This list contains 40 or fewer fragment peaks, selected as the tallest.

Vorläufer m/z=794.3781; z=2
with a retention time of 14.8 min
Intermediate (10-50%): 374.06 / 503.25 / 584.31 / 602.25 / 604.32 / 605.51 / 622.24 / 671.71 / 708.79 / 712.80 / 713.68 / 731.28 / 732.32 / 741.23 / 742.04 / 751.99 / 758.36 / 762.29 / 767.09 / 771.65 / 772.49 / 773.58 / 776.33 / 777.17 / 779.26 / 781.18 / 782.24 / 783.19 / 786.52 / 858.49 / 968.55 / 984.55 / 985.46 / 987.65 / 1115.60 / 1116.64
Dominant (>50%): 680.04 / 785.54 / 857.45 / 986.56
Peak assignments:
m/z 503.25: y(4)
m/z 584.31: b(5)-H2O
m/z 602.25: b(5)
m/z 604.32: y(5)
m/z 605.51: y(5) iso1
m/z 622.24: y(11) 2+
m/z 680.04: y(12) 2+
m/z 731.28: b(6)
m/z 732.32: b(6) iso1
m/z 785.54: parent-H2O 2+
m/z 857.45: y(8)
m/z 858.49: y(8) iso1
m/z 968.55: y(9)-H2O
m/z 984.55: b(9)
m/z 985.46: b(9) iso1
m/z 986.56: y(9)
m/z 987.65: y(9) iso1
m/z 1115.60: y(10)
m/z 1116.64: y(10) iso1
Best hit: [Carbamidomethyl]-GDDKEEGPVTEQVK [0.65]; GD[Carbamidomethyl]DKEEGPVTEQVK [0.05]
Same sequence; the site is what is uncertain.

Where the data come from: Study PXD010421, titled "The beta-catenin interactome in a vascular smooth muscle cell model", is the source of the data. Material from Rattus norvegicus was analysed. The sample: strain: A10 (ATCC CRL-1476); material: aortic vascular smooth muscle cells; medium: high glucose DMEM with 10% fetal bovine serum; treatment: anti-beta-catenin antibody pull-down; extract: immunoprecipitate eluate. The proteins underwent trypsin digestion. Instrument: LTQ Orbitrap Elite (fragmentation by CID). MS2 resolution: low (0.5 m/z tolerance).